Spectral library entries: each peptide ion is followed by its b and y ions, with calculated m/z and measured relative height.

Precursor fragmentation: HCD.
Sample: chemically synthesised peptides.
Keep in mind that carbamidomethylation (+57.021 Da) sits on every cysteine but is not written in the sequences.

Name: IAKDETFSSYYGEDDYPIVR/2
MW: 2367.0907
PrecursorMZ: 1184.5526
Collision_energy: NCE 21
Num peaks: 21
175.119 28 y1
428.250 16 b4
484.324 47 y4
557.293 17 b5
647.388 100 y5
658.341 24 b6
762.414 41 y6
805.409 24 b7
892.441 23 b8
979.473 28 b9
1063.505 44 y9
1092.492 40 y18++
1142.536 27 b10
1226.569 44 y10
1305.600 19 b11
1389.632 20 y11
1476.664 17 y12
1563.696 43 y13
1606.691 22 b14
1721.718 35 b15
1884.781 21 b16

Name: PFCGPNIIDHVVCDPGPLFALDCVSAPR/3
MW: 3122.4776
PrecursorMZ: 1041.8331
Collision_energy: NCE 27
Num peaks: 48
175.119 6 y1
245.128 27 b2
272.172 11 y2
343.209 9 y3
405.159 28 b3
430.241 16 y4
462.181 8 b4
529.309 5 y5
576.269 28 b10++
625.803 24 b11++
673.350 21 y12++
675.337 27 b12++
689.340 28 y6
750.387 100 y14++
755.352 9 b13++
786.360 13 b7
804.367 40 y7
807.901 8 y15++
812.866 84 b14++
889.903 28 b16++
899.444 10 b8
917.451 43 y8
938.429 5 b17++
988.488 69 y9
994.971 24 b18++
1014.471 15 b9
1055.514 11 y19++
1068.506 13 b19++
1104.024 12 b20++
1113.028 8 y20++
1135.556 54 y10
1151.530 9 b10
1169.570 8 y21++
1248.641 16 y11
1250.599 11 b11
1331.659 12 y24++
1345.693 29 y12
1349.667 12 b12
1360.170 21 y25++
1402.715 18 y13
1440.186 32 y26++
1499.767 94 y14
1509.698 9 b13
1513.720 6 y27++
1614.794 10 y15
1624.725 50 b14
1774.825 12 y16
1873.894 7 y17

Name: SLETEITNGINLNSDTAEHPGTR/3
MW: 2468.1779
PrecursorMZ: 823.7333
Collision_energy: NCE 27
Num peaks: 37
175.119 5 y1
201.123 70 b2
276.167 1 y2
284.154 3 y5++
330.166 30 b3
333.188 3 y3
384.193 2 y7++
430.241 73 y4
431.214 11 b4
434.717 4 y8++
492.231 1 y9++
535.747 5 y10++
560.256 24 b5
567.300 24 y5
592.768 11 y11++
649.310 7 y12++
673.340 9 b6
696.342 9 y6
706.332 30 y13++
762.874 10 y14++
767.379 9 y7
774.388 5 b7
791.384 35 y15++
848.406 42 y16++
868.427 13 y8
898.930 100 y17++
945.452 2 b9
955.472 53 y18++
983.454 7 y9
1019.993 27 y19++
1020.479 26 b19++
1070.517 47 y20++
1135.038 22 y21++
1184.529 18 y11
1297.613 6 y12
1411.656 13 y13
1581.762 2 y15

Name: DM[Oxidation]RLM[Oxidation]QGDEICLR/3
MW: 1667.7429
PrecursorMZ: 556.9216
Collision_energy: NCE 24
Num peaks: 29
175.119 15 y1
224.620 2 y3++
263.070 4 b2
266.631 8 b4++
281.163 10 y4++
288.203 18 y2
340.149 32 b5++
345.684 2 y5++
404.178 23 b6++
419.171 12 b3
431.708 2 y7++
432.689 26 b7++
448.234 100 y3
490.202 34 b8++
495.737 10 y8++
532.255 36 b4
554.724 24 b9++
561.318 75 y4
569.255 22 y9++
611.266 3 b10++
625.797 3 y10++
679.290 45 b5
690.360 68 y5
703.848 30 y11++
805.387 56 y6
862.409 64 y7
979.397 8 b8
990.467 25 y8
1108.440 15 b9

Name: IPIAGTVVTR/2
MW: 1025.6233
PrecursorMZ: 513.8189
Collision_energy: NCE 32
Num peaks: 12
175.119 13 y1
211.144 36 b2
324.228 2 b3
375.235 3 y3
395.265 5 b4
457.277 81 y9++
474.303 5 y4
575.351 5 y5
632.373 36 y6
703.410 100 y7
816.494 49 y8
913.547 19 y9

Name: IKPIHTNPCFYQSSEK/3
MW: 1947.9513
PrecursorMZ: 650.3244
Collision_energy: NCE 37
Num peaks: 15
147.113 66 y1
242.186 22 b2
363.187 26 y3
450.219 55 y4
573.250 17 y9++
578.278 25 y5
741.341 58 y6
749.325 35 y12++
854.393 10 y14++
888.410 48 y7
1048.440 31 y8
1145.493 100 y9
1259.536 32 y10
1360.584 24 y11
1497.643 8 y12